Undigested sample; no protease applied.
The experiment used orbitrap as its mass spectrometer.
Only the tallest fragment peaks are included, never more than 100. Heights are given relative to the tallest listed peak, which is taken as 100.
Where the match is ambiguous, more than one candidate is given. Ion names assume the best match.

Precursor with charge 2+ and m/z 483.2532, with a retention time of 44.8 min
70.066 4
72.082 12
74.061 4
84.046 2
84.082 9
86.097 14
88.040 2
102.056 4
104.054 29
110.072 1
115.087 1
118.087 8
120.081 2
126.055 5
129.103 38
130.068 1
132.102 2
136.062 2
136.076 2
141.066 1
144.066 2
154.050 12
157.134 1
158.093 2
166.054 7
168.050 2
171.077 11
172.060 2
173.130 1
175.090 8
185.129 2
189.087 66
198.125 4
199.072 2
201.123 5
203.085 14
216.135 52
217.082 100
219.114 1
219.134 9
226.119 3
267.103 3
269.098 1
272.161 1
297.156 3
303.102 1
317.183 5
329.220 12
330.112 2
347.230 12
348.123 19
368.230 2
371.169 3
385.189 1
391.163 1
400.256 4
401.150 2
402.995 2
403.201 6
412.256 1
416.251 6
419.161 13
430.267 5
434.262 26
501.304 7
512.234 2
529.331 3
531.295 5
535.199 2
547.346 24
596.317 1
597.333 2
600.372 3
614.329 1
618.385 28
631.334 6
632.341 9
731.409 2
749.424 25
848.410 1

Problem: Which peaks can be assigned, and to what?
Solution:
y1 +V: 118.087
y2 +T: 219.134
y3 +K: 347.230
y4 +S: 434.262
y5 +I: 547.346
y6 +A: 618.385
y7 +M: 749.424
b2 +SE: 217.082
b3 +M: 348.123
b4 +A: 419.161
y2-H2O: 201.123
y3-H2O: 329.220
y4-H2O: 416.251
y5-H2O: 529.331
y6-H2O: 600.372
y7-H2O: 731.409
b2-H2O: 199.072
b3-H2O: 330.112
b4-H2O: 401.150
a2: 189.087
a4: 391.163
internal AI-CO: 157.134
internal MA-CO: 175.090
internal AI: 185.129
internal SK-H2O: 198.125
internal MA: 203.085
internal SK: 216.135
internal AIS: 272.161
internal SKT: 317.183
internal AISK: 400.256
internal MAIS: 403.201
internal ISKT: 430.267
V immonium: 72.082
T immonium: 74.061
E-H2O immonium: 84.046
K-NH3 immonium: 84.082
L/I immonium: 86.097
E immonium: 102.056
M immonium: 104.054

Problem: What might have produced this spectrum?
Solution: SEMAISKTV (firm)

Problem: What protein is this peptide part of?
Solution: Dual specificity protein phosphatase 6 (DUSP6, Q16828), residues 12 to 20.

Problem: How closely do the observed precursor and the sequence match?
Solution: By calculation the m/z is 483.2522, which means an error of +2.0 ppm.